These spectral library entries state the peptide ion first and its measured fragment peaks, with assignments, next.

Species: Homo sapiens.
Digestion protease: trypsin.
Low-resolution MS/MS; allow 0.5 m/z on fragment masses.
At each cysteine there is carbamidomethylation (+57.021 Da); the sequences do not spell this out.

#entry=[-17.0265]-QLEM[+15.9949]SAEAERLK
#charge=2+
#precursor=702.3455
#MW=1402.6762
mass  height  assignment
272.16  2.8
359.35  3.6
416.51  4.6  y(3)
417.52  2.6
460.25  2.0
493.74  2.9
500.38  2.5
501.47  7.4  b(4)
525.97  6.1  y(9)^2+
545.46  4.2  y(4)
546.77  2.8
558.57  2.5
588.40  2.6  b(5)
592.68  14.2
593.36  12.5
616.51  13.9  y(5)
617.44  2.8  y(5) isotope
661.44  4.9
670.40  100.0
671.06  58.0
683.81  7.3
684.66  11.2
693.17  14.7  p-H2O^2+
694.31  3.3
745.51  4.9  y(6)
746.50  2.6  y(6) isotope
757.72  2.3
816.30  8.1  y(7)
859.80  2.4
868.74  2.3
902.66  4.8
903.65  7.5  y(8)
1043.64  2.3
1044.56  2.0
1080.68  1.9
1144.71  3.2  b(10)
1145.57  2.9  b(10) isotope
1183.92  2.4
1257.98  1.9
1258.84  2.1
END
Posterior probability: 0.99